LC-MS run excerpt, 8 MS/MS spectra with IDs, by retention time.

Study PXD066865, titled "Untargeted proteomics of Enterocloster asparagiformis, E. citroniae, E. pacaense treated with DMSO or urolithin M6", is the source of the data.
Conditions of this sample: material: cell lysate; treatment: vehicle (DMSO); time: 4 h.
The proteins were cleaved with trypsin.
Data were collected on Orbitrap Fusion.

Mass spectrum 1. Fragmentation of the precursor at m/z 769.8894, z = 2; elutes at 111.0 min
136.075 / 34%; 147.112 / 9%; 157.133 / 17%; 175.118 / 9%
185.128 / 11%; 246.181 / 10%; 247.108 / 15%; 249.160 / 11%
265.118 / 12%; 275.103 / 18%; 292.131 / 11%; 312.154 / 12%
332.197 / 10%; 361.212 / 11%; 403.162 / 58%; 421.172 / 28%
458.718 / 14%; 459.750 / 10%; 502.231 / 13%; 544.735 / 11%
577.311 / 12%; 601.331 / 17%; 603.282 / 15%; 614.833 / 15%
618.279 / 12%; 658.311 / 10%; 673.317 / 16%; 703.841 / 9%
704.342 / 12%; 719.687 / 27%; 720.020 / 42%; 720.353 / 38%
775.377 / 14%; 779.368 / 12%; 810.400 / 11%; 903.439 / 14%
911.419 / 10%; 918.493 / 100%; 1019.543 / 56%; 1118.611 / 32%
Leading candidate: EYQVTPAEFIDVK [99%]
Precursor mass error: -1.4 ppm
Share of listed intensity explained: 56%
Peak annotations:
136.075 / 34% (imm(Y)); 147.112 / 9% (y1+); 157.133 / 17% (unknown); 175.118 / 9% (unknown)
185.128 / 11% (unknown); 246.181 / 10% (y2+); 247.108 / 15% (unknown); 249.160 / 11% (unknown)
265.118 / 12% (a2+); 275.103 / 18% (b2-H2O+); 292.131 / 11% (internal YQ); 312.154 / 12% (unknown)
332.197 / 10% (unknown); 361.212 / 11% (y3+); 403.162 / 58% (b3-H2O+); 421.172 / 28% (b3+)
458.718 / 14% (unknown); 459.750 / 10% (y8++); 502.231 / 13% (b4-H2O+); 544.735 / 11% (unknown)
577.311 / 12% (unknown); 601.331 / 17% (unknown); 603.282 / 15% (b5-H2O+); 614.833 / 15% (y11-H2O++)
618.279 / 12% (unknown); 658.311 / 10% (unknown); 673.317 / 16% (internal PAEFID); 703.841 / 9% (unknown)
704.342 / 12% (unknown); 719.687 / 27% (unknown); 720.020 / 42% (unknown); 720.353 / 38% (unknown)
775.377 / 14% (unknown); 779.368 / 12% (unknown); 810.400 / 11% (unknown); 903.439 / 14% (unknown)
911.419 / 10% (unknown); 918.493 / 100% (y8+); 1019.543 / 56% (y9+); 1118.611 / 32% (y10+)

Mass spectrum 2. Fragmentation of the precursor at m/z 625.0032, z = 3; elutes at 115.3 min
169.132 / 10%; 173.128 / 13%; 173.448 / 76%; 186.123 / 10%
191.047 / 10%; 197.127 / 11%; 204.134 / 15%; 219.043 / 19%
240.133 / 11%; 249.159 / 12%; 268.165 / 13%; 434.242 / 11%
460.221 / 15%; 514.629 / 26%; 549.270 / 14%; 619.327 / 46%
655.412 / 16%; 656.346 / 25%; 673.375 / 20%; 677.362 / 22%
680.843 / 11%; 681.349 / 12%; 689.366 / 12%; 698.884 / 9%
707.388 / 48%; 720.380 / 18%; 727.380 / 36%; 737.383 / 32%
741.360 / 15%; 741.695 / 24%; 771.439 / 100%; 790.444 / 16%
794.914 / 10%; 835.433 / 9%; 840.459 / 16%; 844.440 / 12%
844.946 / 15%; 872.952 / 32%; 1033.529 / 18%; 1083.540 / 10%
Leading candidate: KGC[+58.0055]LPVALNELKDVMGK [90%]
Peak annotations:
169.132 / 10% (internal PV-CO); 173.128 / 13% (unknown); 173.448 / 76% (unknown); 186.123 / 10% (b2+)
191.047 / 10% (internal GC[+58.0055]-CO); 197.127 / 11% (internal PV); 204.134 / 15% (y2+); 219.043 / 19% (internal GC[+58.0055])
240.133 / 11% (unknown); 249.159 / 12% (unknown); 268.165 / 13% (internal PVA); 434.242 / 11% (y4+)
460.221 / 15% (b4+); 514.629 / 26% (unknown); 549.270 / 14% (y5+); 619.327 / 46% (precursor-NH3+++)
655.412 / 16% (unknown); 656.346 / 25% (b6+); 673.375 / 20% (unknown); 677.362 / 22% (y6+)
680.843 / 11% (unknown); 681.349 / 12% (unknown); 689.366 / 12% (unknown); 698.884 / 9% (y13-NH3++)
707.388 / 48% (y13++); 720.380 / 18% (b13++); 727.380 / 36% (b7+); 737.383 / 32% (unknown)
741.360 / 15% (unknown); 741.695 / 24% (unknown); 771.439 / 100% (unknown); 790.444 / 16% (y7+)
794.914 / 10% (unknown); 835.433 / 9% (b15++); 840.459 / 16% (b8+); 844.440 / 12% (y15++)
844.946 / 15% (y15++ isotope); 872.952 / 32% (y16++); 1033.529 / 18% (y9+); 1083.540 / 10% (b10+)

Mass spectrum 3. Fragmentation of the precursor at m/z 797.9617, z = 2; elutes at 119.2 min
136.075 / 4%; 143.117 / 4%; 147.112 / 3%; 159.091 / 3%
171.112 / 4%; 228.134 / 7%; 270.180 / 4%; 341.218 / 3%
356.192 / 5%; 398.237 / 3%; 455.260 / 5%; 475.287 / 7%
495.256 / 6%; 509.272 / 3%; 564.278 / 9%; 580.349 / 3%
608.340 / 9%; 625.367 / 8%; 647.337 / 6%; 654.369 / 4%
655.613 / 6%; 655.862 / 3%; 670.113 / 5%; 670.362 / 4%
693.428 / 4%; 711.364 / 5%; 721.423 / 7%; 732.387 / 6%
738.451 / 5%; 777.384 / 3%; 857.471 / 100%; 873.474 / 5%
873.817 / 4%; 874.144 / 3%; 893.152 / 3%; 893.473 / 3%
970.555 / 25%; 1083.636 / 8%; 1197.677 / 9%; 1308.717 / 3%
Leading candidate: GIVQNLIPLGDGSAIK [99%]
Precursor mass error: -0.1 ppm
Share of listed intensity explained: 75%
Peak annotations:
136.075 / 4% (unknown); 143.117 / 4% (a2+); 147.112 / 3% (y1+); 159.091 / 3% (unknown)
171.112 / 4% (b2+); 228.134 / 7% (internal VQ); 270.180 / 4% (b3+); 341.218 / 3% (internal IVQ)
356.192 / 5% (internal QNL); 398.237 / 3% (b4+); 455.260 / 5% (internal IVQN); 475.287 / 7% (y5+)
495.256 / 6% (b5-NH3+); 509.272 / 3% (unknown); 564.278 / 9% (unknown); 580.349 / 3% (unknown)
608.340 / 9% (b6-NH3+); 625.367 / 8% (b6+); 647.337 / 6% (y7+); 654.369 / 4% (y13-H2O++)
655.613 / 6% (unknown); 655.862 / 3% (unknown); 670.113 / 5% (unknown); 670.362 / 4% (unknown)
693.428 / 4% (unknown); 711.364 / 5% (unknown); 721.423 / 7% (b7-NH3+); 732.387 / 6% (unknown)
738.451 / 5% (b7+); 777.384 / 3% (unknown); 857.471 / 100% (y9+); 873.474 / 5% (unknown)
873.817 / 4% (unknown); 874.144 / 3% (unknown); 893.152 / 3% (unknown); 893.473 / 3% (unknown)
970.555 / 25% (y10+); 1083.636 / 8% (y11+); 1197.677 / 9% (y12+); 1308.717 / 3% (y13-NH3+)

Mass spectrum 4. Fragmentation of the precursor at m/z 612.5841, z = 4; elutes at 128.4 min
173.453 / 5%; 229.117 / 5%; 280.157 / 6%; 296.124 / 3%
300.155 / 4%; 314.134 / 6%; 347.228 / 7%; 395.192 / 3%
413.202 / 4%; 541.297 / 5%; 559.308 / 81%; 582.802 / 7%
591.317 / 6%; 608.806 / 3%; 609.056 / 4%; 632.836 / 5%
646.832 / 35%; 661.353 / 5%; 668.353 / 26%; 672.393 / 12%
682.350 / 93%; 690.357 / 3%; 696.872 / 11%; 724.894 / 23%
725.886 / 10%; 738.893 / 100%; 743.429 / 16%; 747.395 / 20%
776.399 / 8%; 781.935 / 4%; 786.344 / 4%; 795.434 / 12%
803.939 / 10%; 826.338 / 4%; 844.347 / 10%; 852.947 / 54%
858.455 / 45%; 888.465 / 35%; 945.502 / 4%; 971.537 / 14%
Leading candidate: VRLYRPFC[+58.0055]AQALIDAIPDTVK [90%]
Peak annotations:
173.453 / 5% (unknown); 229.117 / 5% (internal ID); 280.157 / 6% (y5++); 296.124 / 3% (internal PDT-H2O)
300.155 / 4% (internal IDA); 314.134 / 6% (internal PDT); 347.228 / 7% (y3+); 395.192 / 3% (unknown)
413.202 / 4% (internal PDTV); 541.297 / 5% (y5-H2O+); 559.308 / 81% (y5+); 582.802 / 7% (b9++)
591.317 / 6% (unknown); 608.806 / 3% (unknown); 609.056 / 4% (unknown); 632.836 / 5% (unknown)
646.832 / 35% (b10++); 661.353 / 5% (unknown); 668.353 / 26% (unknown); 672.393 / 12% (y6+)
682.350 / 93% (b11++); 690.357 / 3% (unknown); 696.872 / 11% (unknown); 724.894 / 23% (unknown)
725.886 / 10% (unknown); 738.893 / 100% (b12++); 743.429 / 16% (y7+); 747.395 / 20% (unknown)
776.399 / 8% (unknown); 781.935 / 4% (unknown); 786.344 / 4% (unknown); 795.434 / 12% (b13++)
803.939 / 10% (unknown); 826.338 / 4% (unknown); 844.347 / 10% (unknown); 852.947 / 54% (b14++)
858.455 / 45% (y8+); 888.465 / 35% (b15++); 945.502 / 4% (unknown); 971.537 / 14% (y9+)

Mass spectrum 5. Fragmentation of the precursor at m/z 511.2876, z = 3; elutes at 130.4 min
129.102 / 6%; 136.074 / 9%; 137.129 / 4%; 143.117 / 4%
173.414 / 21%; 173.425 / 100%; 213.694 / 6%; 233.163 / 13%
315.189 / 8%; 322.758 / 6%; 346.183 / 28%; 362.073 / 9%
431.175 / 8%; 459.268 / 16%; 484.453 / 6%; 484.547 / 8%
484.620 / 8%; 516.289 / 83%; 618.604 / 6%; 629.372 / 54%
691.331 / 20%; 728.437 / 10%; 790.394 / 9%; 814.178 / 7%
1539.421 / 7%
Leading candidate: IFLDSDLVIGIGNR [90%]
Precursor mass error: +0.2 ppm
Share of listed intensity explained: 53%
Peak annotations:
129.102 / 6% (unknown); 136.074 / 9% (unknown); 137.129 / 4% (unknown); 143.117 / 4% (unknown)
173.414 / 21% (unknown); 173.425 / 100% (unknown); 213.694 / 6% (unknown); 233.163 / 13% (a2+)
315.189 / 8% (y6++); 322.758 / 6% (unknown); 346.183 / 28% (y3+); 362.073 / 9% (unknown)
431.175 / 8% (internal LDSD); 459.268 / 16% (y4+); 484.453 / 6% (unknown); 484.547 / 8% (unknown)
484.620 / 8% (unknown); 516.289 / 83% (y5+); 618.604 / 6% (unknown); 629.372 / 54% (y6+)
691.331 / 20% (b6+); 728.437 / 10% (y7+); 790.394 / 9% (unknown); 814.178 / 7% (unknown)
1539.421 / 7% (unknown)

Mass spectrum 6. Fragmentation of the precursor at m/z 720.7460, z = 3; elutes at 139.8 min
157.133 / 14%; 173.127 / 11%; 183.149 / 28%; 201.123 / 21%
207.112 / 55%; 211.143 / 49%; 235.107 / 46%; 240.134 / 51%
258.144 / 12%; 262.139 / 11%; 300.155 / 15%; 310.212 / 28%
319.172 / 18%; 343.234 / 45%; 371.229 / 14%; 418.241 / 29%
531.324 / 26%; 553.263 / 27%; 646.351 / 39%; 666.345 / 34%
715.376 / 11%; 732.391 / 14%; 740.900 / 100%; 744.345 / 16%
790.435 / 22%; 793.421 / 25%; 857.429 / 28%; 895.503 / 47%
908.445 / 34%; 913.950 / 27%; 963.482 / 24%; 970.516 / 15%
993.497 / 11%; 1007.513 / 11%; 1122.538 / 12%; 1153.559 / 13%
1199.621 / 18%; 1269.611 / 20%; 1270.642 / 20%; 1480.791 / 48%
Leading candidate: VTGIPIVPLATQIIC[+58.0055]GHTIR [90%]
Peak annotations:
157.133 / 14% (unknown); 173.127 / 11% (a2+); 183.149 / 28% (internal IP-CO); 201.123 / 21% (b2+)
207.112 / 55% (unknown); 211.143 / 49% (internal IP); 235.107 / 46% (unknown); 240.134 / 51% (b3-H2O+)
258.144 / 12% (b3+); 262.139 / 11% (unknown); 300.155 / 15% (unknown); 310.212 / 28% (internal PIV)
319.172 / 18% (unknown); 343.234 / 45% (a4+); 371.229 / 14% (b4+); 418.241 / 29% (unknown)
531.324 / 26% (unknown); 553.263 / 27% (unknown); 646.351 / 39% (unknown); 666.345 / 34% (unknown)
715.376 / 11% (unknown); 732.391 / 14% (y13-NH3++); 740.900 / 100% (y13++); 744.345 / 16% (y6+)
790.435 / 22% (y14++); 793.421 / 25% (unknown); 857.429 / 28% (y7+); 895.503 / 47% (y16++)
908.445 / 34% (unknown); 913.950 / 27% (unknown); 963.482 / 24% (unknown); 970.516 / 15% (y8+)
993.497 / 11% (unknown); 1007.513 / 11% (unknown); 1122.538 / 12% (unknown); 1153.559 / 13% (unknown)
1199.621 / 18% (y10+); 1269.611 / 20% (unknown); 1270.642 / 20% (unknown); 1480.791 / 48% (y13+)
Probably co-isolated: SFVNDLSKFDVDFDLVSGR [z=3] - b2+ 235.11, y3+ 319.17, y4+ 418.24, y5+ 531.32, y6+ 646.35, y7+ 793.42, y8+ 908.45, y9+ 1007.51, y10+ 1122.54, b10+ 1153.56, y11+ 1269.61

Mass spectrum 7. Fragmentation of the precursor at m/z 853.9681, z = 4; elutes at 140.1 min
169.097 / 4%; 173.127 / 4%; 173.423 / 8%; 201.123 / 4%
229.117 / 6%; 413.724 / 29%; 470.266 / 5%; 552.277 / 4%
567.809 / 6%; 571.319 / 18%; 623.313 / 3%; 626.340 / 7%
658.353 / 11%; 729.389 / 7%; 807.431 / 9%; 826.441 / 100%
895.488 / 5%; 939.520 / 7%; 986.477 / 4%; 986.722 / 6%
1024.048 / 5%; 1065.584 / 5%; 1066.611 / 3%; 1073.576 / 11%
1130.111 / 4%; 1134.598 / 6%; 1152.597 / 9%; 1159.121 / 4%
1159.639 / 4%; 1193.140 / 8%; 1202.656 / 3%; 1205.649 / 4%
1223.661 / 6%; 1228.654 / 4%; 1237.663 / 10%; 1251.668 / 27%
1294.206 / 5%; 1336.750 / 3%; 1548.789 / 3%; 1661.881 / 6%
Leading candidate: SLDQLLHPTFVPEALKAGEVIGSALPASPGAAAGK [90%]
Precursor mass error: +0.9 ppm
Share of listed intensity explained: 83%
Peak annotations:
169.097 / 4% (internal PA); 173.127 / 4% (a2+); 173.423 / 8% (unknown); 201.123 / 4% (b2+)
229.117 / 6% (internal LD); 413.724 / 29% (y10++); 470.266 / 5% (y11++); 552.277 / 4% (unknown)
567.809 / 6% (unknown); 571.319 / 18% (y7+); 623.313 / 3% (unknown); 626.340 / 7% (b11++)
658.353 / 11% (y8+); 729.389 / 7% (y9+); 807.431 / 9% (b7+); 826.441 / 100% (y10+)
895.488 / 5% (b16++); 939.520 / 7% (y11+); 986.477 / 4% (unknown); 986.722 / 6% (unknown)
1024.048 / 5% (b19++); 1065.584 / 5% (unknown); 1066.611 / 3% (unknown); 1073.576 / 11% (b20++)
1130.111 / 4% (b21++); 1134.598 / 6% (b10-H2O+); 1152.597 / 9% (b10+); 1159.121 / 4% (unknown)
1159.639 / 4% (unknown); 1193.140 / 8% (b23-H2O++); 1202.656 / 3% (unknown); 1205.649 / 4% (unknown)
1223.661 / 6% (unknown); 1228.654 / 4% (b24-H2O++); 1237.663 / 10% (b24++); 1251.668 / 27% (b11+)
1294.206 / 5% (b25++); 1336.750 / 3% (unknown); 1548.789 / 3% (b14+); 1661.881 / 6% (b15+)

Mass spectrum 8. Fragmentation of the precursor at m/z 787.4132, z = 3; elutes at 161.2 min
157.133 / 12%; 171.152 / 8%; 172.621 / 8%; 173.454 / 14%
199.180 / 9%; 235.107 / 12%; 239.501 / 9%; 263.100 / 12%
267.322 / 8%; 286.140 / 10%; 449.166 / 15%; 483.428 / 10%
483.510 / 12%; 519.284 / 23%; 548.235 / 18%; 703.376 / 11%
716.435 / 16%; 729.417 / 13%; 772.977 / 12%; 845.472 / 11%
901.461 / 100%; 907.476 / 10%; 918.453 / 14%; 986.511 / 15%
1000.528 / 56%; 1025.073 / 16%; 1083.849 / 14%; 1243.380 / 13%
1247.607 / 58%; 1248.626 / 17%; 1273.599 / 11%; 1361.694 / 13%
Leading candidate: DFGEVIKEITDIVDGPISGEVK [90%]
Precursor mass error: +0.8 ppm
Share of listed intensity explained: 57%
Peak annotations:
157.133 / 12% (unknown); 171.152 / 8% (unknown); 172.621 / 8% (unknown); 173.454 / 14% (unknown)
199.180 / 9% (unknown); 235.107 / 12% (a2+); 239.501 / 9% (unknown); 263.100 / 12% (b2+)
267.322 / 8% (unknown); 286.140 / 10% (internal GEV); 449.166 / 15% (b4+); 483.428 / 10% (unknown)
483.510 / 12% (unknown); 519.284 / 23% (y5+); 548.235 / 18% (b5+); 703.376 / 11% (unknown)
716.435 / 16% (unknown); 729.417 / 13% (y7+); 772.977 / 12% (unknown); 845.472 / 11% (unknown)
901.461 / 100% (y9+); 907.476 / 10% (unknown); 918.453 / 14% (b8+); 986.511 / 15% (unknown)
1000.528 / 56% (y10+); 1025.073 / 16% (unknown); 1083.849 / 14% (unknown); 1243.380 / 13% (unknown)
1247.607 / 58% (b11+); 1248.626 / 17% (unknown); 1273.599 / 11% (unknown); 1361.694 / 13% (unknown)